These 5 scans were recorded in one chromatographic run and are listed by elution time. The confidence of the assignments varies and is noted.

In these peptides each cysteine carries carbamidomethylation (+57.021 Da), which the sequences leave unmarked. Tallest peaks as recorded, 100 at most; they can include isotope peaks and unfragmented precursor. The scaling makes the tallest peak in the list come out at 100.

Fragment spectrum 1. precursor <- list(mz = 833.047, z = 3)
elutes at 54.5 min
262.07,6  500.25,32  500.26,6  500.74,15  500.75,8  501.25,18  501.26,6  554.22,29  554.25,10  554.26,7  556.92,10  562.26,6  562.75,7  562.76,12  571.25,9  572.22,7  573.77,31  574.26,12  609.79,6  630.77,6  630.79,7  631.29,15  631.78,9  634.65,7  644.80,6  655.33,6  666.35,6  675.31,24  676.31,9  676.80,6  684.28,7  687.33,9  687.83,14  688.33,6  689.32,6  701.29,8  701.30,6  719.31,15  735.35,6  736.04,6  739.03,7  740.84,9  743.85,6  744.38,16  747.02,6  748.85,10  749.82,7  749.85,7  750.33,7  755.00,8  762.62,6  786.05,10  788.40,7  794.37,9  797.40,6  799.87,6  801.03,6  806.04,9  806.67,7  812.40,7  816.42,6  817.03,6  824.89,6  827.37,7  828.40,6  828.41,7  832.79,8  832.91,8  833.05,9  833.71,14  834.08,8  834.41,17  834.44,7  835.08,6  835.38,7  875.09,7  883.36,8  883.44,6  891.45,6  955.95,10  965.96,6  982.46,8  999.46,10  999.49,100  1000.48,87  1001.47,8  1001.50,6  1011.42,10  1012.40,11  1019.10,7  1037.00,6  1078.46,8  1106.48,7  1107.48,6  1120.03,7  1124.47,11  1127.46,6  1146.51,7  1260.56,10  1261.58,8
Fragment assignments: 675.31 is y5, 788.40 is y6, 999.49 is y8, 500.25 is y8++, 1146.51 is y9, 573.77 is y9++, 1260.56 is y10, 630.79 is y10++, 687.33 is y11++, 1120.03 is y18++, 747.02 is y18+++, 719.31 is b6, 1011.42 is b8, 982.46 is y8-NH3, 655.33 is y11-CH4SO++, 735.35 is y12-NH3++, 799.87 is y13-NH3++, 554.22 is b5-H2O, 701.29 is b6-H2O, 1106.48 is b9-H2O, 827.37 is precursor-NH3+++, 833.05 is precursor+++, 500.75 is y8++ isotope, 574.26 is y9++ isotope, 676.31 is y5 isotope, 687.83 is y11++ isotope, 688.33 is y11++ 2nd isotope, 1261.58 is y10 isotope
Candidate peptides:
1) EQ[Deamidated]QNAFYEILNM[Oxidation]PNLNEEQR, probability 40%
2) EQQN[Deamidated]AFYEILNM[Oxidation]PNLNEEQR, probability 35%
3) EQQ[Deamidated]NAFYEILNM[Oxidation]PNLNEEQR, probability 20%
The doubt is over which residue is modified.
Protein match: Immunoglobulin G-binding protein A (spa, P38507) | Residues: 161-180

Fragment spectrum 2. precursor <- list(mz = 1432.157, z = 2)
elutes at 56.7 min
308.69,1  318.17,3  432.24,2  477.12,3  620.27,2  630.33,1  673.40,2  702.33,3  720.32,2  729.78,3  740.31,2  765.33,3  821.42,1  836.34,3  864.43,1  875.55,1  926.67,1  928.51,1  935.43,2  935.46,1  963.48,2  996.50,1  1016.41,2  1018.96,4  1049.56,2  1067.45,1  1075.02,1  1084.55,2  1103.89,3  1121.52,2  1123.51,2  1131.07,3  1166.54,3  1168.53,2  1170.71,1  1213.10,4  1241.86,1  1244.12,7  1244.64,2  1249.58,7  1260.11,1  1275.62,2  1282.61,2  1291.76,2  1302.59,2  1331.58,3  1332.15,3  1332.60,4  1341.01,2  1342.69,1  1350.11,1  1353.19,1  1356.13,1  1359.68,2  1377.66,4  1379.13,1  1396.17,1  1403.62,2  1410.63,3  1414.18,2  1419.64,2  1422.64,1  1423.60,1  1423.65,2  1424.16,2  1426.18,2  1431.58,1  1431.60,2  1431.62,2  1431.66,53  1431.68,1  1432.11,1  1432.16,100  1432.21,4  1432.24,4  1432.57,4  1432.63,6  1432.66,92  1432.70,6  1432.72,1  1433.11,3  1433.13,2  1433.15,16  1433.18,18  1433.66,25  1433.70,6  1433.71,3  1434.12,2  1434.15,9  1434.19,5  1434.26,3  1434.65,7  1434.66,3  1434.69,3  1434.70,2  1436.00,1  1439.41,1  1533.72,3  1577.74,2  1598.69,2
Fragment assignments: 673.40 is y6, 1282.61 is y11, 1166.54 is y21++, 765.33 is b8, 935.46 is b10, 1332.60 is b14, 1379.13 is y26-H2O++, 1422.64 is precursor-H2O++
Candidate peptides:
1) SGSDAISFGIGQPDFTSPDYM[Oxidation]NDAIIK selected as M+1, probability 35%
2) SGSDAISFGIGQ[Deamidated]PDFTSPDYM[Oxidation]NDAIIK, probability 5%
A deamidated peptide is hard to tell from a heavier isotope of the unmodified one.

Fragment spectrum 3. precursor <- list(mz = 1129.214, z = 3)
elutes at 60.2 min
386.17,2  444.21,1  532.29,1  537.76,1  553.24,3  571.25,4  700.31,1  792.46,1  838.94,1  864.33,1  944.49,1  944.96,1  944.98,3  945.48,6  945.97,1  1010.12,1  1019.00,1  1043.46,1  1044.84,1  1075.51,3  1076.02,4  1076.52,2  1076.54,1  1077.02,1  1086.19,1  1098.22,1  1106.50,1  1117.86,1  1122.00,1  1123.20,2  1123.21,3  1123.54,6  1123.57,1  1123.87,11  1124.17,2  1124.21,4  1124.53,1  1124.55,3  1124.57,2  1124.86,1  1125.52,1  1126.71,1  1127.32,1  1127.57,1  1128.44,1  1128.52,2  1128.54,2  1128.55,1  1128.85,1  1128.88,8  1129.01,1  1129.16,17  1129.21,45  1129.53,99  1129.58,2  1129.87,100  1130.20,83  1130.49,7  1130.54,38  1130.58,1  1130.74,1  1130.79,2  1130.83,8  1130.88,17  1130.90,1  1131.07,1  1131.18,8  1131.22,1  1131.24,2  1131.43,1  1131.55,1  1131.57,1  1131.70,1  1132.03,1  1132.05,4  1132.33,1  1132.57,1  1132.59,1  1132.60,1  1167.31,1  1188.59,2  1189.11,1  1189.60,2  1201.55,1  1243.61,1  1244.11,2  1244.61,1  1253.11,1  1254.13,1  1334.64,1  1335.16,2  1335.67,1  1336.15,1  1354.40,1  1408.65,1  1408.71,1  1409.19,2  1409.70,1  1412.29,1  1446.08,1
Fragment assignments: 792.46 is y7, 838.94 is y14++, 944.49 is y16++, 1075.51 is y18++, 1132.05 is y19++, 1188.59 is y20++, 1253.11 is y21++, 1334.64 is y22++, 1086.19 is y27+++, 386.17 is b3, 571.25 is b5, 553.24 is b5-H2O, 700.31 is b6-H2O, 1123.20 is precursor-H2O+++, 1129.21 is precursor+++, 944.98 is y16++ isotope, 945.48 is y16++ 2nd isotope, 945.97 is y16++ 3rd isotope, 1076.02 is y18++ isotope, 1076.52 is y18++ 2nd isotope, 1077.02 is y18++ 3rd isotope, 1123.54 is precursor-H2O+++ isotope, 1123.87 is precursor-H2O+++ 2nd isotope, 1124.21 is precursor-H2O+++ 3rd isotope
Candidate peptides:
1) EQQNAFYEILN[Deamidated]M[Oxidation]PNLNEEQRN[Deamidated]GFIQSLK, probability 40%
2) EQQNAFYEILNM[Oxidation]PN[Deamidated]LNEEQRN[Deamidated]GFIQSLK, probability 30%
The doubt is over which residue is modified.

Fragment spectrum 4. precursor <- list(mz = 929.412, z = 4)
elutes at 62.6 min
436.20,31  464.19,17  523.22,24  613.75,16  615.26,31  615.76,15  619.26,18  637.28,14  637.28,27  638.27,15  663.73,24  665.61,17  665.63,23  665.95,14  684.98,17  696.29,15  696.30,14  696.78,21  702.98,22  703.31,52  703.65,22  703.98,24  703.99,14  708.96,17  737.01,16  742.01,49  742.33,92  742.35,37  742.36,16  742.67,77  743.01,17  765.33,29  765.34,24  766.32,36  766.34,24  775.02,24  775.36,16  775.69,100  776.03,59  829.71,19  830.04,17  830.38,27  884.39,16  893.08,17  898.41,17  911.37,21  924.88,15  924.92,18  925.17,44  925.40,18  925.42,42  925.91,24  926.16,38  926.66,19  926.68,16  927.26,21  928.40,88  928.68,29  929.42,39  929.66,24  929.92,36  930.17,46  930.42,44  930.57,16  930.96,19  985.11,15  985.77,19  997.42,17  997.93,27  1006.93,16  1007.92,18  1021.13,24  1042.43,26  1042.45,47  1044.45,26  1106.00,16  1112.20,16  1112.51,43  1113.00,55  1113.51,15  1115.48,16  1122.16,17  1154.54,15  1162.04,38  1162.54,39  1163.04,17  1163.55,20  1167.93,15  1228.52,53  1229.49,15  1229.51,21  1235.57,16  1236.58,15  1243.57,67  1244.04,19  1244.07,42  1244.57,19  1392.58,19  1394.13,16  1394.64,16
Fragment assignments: 436.20 is y3, 637.28 is y5, 765.33 is y6, 1042.45 is y8, 1228.52 is y9, 696.30 is y10++, 1112.51 is b21++, 742.01 is b21+++, 1162.04 is b22++, 775.02 is b22+++, 1243.57 is b23++, 619.26 is y5-H2O, 911.37 is y7-NH3, 997.42 is b19-H2O++, 924.92 is precursor-NH3++++, 464.19 is int(YWN), 638.27 is y5 isotope, 742.33 is b21+++ isotope, 742.67 is b21+++ 2nd isotope, 743.01 is b21+++ 3rd isotope, 766.32 is y6 isotope, 775.36 is b22+++ isotope, 925.17 is precursor-NH3++++ isotope, 925.42 is precursor-NH3++++ 2nd isotope, 997.93 is b19-H2O++ isotope, 1162.54 is b22++ isotope, 1163.04 is b22++ 2nd isotope, 1163.55 is b22++ 3rd isotope, 1244.07 is b23++ isotope, 1244.57 is b23++ 2nd isotope
Candidate peptides:
1) MYFLTAHHCGM[Oxidation]GTASTAASIVVYWNYQNSTCR selected as M+1, probability 65%

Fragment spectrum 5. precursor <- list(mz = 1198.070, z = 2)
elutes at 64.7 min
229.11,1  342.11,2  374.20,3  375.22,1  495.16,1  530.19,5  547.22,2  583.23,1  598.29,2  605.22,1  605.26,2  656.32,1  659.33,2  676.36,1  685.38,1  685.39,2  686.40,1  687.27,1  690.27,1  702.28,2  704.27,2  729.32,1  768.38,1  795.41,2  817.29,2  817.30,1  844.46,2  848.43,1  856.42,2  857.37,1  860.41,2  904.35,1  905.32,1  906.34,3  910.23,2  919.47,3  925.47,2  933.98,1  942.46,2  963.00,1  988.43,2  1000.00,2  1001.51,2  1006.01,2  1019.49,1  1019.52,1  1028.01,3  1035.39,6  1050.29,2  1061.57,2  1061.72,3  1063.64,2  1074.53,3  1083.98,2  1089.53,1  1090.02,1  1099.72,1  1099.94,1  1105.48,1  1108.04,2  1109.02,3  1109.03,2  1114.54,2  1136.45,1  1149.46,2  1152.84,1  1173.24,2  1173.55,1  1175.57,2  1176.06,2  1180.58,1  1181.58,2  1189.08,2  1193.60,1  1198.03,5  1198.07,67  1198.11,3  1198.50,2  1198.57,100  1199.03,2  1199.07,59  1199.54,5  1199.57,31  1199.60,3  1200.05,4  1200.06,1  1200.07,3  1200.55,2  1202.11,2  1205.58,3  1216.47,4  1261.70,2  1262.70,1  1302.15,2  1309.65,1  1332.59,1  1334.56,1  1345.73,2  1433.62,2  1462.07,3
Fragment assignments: no assignments
Candidate peptides: no confident match

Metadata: Species of origin: Candidatus Lokiarchaeum ossiferum. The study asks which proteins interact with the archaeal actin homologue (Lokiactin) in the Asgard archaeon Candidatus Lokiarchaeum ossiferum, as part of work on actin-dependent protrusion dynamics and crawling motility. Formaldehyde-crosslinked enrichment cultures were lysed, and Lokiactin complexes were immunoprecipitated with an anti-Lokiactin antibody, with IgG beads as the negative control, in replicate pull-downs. Sample conditions: material: formaldehyde-crosslinked cell lysate; treatment: IgG beads (control); extract: immunoprecipitation, on-bead digest. The enzyme used for digestion was trypsin. The experiment used timsTOF HT as its mass spectrometer.